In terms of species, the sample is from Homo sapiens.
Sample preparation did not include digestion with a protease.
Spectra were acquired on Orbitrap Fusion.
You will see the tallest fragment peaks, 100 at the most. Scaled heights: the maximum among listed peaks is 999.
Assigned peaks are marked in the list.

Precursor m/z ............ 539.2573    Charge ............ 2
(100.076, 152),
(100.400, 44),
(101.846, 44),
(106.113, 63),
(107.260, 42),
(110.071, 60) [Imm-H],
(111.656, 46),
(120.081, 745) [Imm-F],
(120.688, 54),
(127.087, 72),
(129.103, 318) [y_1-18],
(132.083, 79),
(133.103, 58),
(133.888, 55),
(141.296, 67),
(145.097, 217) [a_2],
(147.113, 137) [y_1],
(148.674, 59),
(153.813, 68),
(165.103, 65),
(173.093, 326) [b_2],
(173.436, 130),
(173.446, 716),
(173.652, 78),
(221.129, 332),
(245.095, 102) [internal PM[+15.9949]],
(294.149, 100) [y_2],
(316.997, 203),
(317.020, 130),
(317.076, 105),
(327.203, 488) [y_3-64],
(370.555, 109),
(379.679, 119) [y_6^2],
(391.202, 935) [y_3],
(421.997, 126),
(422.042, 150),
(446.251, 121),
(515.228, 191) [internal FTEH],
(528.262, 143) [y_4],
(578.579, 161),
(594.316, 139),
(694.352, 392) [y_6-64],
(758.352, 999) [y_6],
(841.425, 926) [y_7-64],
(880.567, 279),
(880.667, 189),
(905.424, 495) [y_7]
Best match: ATFTEHPM[+15.9949]K - secure, 99%
Explained intensity: 63%; Bonds covered: 6 of 8; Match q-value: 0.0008; Species: Homo sapiens; Order not fixed by the main ion series: A1-T2, T4-E5